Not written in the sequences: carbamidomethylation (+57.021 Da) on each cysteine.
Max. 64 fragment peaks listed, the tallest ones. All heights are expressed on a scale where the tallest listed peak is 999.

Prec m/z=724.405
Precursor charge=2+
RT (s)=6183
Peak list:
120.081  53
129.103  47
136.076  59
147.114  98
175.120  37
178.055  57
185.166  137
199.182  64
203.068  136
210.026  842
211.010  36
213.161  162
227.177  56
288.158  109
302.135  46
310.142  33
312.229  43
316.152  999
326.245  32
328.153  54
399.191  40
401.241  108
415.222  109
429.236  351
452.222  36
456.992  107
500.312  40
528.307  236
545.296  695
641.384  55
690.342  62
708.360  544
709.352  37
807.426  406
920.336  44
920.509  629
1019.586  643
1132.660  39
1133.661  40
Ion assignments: 147.114 is y1 | 545.296 is y5 | 708.360 is y6 | 807.426 is y7 | 920.509 is y8 | 1019.586 is y9 | 1132.660 is y10 | 203.068 is b2 | 316.152 is b3 | 429.236 is b4 | 528.307 is b5 | 641.384 is b6 | 129.103 is y1-18 | 690.342 is y6-18 | 288.158 is a3 | 401.241 is a4 | 500.312 is a5 | 185.166 is internal-IV-28 | 199.182 is internal-LI-28 | 213.161 is internal-IV | 227.177 is internal-LI | 302.135 is internal-TEA | 310.142 is internal-PTE-18 | 312.229 is internal-VIV | 326.245 is internal-LIV | 328.153 is internal-PTE | 399.191 is internal-PTEA | 136.076 is immonium Y | 1133.661 is y10 isotope
Call: SDLIVIVYPTEAK (high, 99%)
Chemical formula: C67H110N14O21
Calculated mass: 1446.7970 Da
Backbone bonds with an ion: 8 of 12
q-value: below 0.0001

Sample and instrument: Digestion was done with trypsin. Instrument of acquisition: Q Exactive.